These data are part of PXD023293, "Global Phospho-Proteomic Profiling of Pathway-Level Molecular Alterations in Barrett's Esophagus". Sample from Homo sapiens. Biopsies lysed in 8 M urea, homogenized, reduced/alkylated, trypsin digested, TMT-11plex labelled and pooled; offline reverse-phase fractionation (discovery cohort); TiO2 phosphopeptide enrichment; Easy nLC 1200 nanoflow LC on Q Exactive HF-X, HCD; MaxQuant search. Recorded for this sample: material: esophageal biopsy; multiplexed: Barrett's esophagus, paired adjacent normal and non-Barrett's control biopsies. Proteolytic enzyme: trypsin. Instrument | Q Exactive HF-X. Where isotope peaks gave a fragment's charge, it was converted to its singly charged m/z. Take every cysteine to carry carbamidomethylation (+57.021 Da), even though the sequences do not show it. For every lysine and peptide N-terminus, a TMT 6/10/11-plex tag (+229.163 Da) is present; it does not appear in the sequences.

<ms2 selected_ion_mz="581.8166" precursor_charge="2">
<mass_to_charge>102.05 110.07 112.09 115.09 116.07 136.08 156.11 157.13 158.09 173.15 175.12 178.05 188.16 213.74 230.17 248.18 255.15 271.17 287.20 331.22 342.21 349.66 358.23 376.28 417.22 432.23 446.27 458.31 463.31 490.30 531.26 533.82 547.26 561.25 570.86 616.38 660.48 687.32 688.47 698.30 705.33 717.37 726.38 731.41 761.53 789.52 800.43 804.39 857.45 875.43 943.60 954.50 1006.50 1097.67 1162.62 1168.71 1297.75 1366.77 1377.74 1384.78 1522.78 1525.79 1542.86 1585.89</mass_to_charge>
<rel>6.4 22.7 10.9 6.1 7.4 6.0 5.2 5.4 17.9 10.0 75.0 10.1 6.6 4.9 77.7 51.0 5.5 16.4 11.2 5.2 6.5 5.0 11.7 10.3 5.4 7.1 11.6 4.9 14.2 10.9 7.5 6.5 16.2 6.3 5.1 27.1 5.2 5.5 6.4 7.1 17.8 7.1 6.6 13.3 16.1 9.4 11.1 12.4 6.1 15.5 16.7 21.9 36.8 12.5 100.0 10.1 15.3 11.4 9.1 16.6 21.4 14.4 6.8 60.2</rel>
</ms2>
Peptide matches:
* SDDGTVALR	99%
Mods: only the fixed ones | Intensity explained: 42% | Bonds covered: 6 of 8 | Peptide ends: one end was not made by the enzyme | Stretches of unproven order: S1-D2, G4-T5
Assigned peaks: 112.09: imm R-NH3, 158.09: y1-NH3, 175.12: y1, 230.17: cleaved tag, 271.17: y2-NH3, 342.21: y3-NH3, 432.23: b2, 458.31: y4, 547.26: b3, 616.38: y6, 687.32: b5-H2O, 705.33: b5, 731.41: y7, 804.39: b6, 875.43: b7, 1162.62: p